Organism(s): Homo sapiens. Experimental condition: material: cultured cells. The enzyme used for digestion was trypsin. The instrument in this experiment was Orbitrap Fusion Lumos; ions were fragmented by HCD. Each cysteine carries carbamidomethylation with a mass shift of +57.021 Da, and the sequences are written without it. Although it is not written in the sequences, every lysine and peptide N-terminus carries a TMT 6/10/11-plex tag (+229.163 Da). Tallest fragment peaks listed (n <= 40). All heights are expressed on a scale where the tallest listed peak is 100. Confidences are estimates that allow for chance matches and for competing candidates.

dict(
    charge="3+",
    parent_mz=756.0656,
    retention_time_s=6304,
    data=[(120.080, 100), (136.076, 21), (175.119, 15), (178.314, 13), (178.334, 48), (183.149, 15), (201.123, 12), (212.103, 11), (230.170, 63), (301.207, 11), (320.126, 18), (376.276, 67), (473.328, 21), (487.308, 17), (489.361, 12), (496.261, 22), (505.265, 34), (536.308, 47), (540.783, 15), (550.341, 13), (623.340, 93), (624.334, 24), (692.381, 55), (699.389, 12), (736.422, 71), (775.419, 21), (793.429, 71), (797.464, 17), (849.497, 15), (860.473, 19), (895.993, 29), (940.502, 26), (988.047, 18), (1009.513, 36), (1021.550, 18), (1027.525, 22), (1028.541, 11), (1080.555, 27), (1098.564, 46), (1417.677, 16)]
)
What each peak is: 376.276: y1, 536.308: y2, 623.340: y3, 736.422: y4, 849.497: y5, 1021.550: y7, 301.207: b1, 692.381: b4, 793.429: b5, 940.502: b6, 1027.525: b7, 1098.564: b8, 1417.677: b11, 775.419: b5-H2O, 1009.513: b7-H2O, 1080.555: b8-H2O, 201.123: LS internal, 320.126: FGN[Deamidated] internal, 120.080: immonium F, 136.076: immonium Y, 230.170: tag ion
Best hit: ALYDTFSAFGN[Deamidated]ILSCK [firm]
Modifications: deamidation on N11 | Precursor error: -0.3 ppm | Backbone bonds with an ion: 12 of 15